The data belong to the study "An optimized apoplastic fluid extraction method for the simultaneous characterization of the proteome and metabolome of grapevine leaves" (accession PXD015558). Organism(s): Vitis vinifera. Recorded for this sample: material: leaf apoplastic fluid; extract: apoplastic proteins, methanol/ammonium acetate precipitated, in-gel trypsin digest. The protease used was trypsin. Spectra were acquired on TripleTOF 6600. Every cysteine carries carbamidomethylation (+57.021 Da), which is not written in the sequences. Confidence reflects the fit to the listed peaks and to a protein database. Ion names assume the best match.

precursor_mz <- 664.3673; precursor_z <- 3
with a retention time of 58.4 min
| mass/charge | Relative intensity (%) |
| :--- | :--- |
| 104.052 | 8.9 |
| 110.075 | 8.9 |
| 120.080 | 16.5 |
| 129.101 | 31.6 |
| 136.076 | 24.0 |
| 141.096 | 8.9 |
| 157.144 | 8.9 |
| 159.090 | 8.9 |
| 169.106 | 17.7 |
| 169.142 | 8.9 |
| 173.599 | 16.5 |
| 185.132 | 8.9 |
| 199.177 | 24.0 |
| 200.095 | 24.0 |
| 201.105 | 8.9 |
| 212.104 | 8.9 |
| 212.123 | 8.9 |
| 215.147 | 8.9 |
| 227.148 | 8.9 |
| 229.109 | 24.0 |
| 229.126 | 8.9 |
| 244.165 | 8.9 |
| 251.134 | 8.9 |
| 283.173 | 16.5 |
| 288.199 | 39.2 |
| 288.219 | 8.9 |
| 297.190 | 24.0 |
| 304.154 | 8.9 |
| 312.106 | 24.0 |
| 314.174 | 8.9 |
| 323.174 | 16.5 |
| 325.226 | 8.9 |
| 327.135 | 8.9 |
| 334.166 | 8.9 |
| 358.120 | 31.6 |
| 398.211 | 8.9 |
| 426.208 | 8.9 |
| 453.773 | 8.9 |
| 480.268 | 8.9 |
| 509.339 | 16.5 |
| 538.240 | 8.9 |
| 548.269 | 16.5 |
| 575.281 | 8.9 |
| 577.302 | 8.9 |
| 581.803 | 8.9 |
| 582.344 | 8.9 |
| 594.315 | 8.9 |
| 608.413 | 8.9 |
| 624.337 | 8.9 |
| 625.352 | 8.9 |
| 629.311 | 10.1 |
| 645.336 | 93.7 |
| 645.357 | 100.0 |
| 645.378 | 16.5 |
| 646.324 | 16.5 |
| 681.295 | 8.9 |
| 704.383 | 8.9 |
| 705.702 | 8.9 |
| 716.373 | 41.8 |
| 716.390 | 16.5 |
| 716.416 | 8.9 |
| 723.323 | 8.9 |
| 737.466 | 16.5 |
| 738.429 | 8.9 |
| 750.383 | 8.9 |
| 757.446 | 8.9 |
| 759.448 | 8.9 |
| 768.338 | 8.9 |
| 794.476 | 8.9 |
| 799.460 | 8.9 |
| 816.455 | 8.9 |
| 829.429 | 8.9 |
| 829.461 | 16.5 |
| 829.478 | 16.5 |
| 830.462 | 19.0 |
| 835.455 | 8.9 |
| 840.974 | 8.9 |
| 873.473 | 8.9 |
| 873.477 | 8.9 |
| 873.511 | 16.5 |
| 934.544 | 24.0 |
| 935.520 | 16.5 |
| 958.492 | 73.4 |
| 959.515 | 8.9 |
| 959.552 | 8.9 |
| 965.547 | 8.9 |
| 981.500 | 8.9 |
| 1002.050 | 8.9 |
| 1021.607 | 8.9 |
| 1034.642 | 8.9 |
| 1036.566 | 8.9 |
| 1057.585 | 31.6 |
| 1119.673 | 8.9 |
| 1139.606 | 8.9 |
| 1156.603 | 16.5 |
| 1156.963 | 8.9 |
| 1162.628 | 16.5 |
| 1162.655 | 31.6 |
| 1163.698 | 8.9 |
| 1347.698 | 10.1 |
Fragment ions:
* 288.199 = y2 +IR
* 548.269 = y4 +ME
* 645.336 = y5 +P
* 323.174 = y5(2+)
* 716.373 = y6 +A
* 829.461 = y7 +L
* 958.492 = y8 +E
* 1057.585 = y9 +V
* 1156.603 = y10 +V
* 840.974 = y15(2+)
* 645.357 = y18(3+) +GPV
* 212.104 = b3 +GGP
* 426.208 = b5 +VD
* 835.455 = b9
* 934.544 = b10 +V
* 1162.655 = b12 +VE
* 314.174 = y5-H2O(2+)
* 1139.606 = y10-NH3
* 704.383 = b8-H2O
* 297.190 = internal PAK
* 509.339 = internal PAKLV
* 608.413 = internal PAKLVV
* 104.052 = imm(M)
What it could be:
1) GGPVDPAKLVVELAPMEIR (very likely, 90%)
Modified residues: none
Monoisotopic mass: 1990.0921 Da
Share of listed intensity explained: 41%
Bonds covered: 12 of 18
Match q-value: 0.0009
Neutral mass: 1990.080 Da
Order not shown by the fragments: G2-P3, P6-L9, M16-E17, I18-R19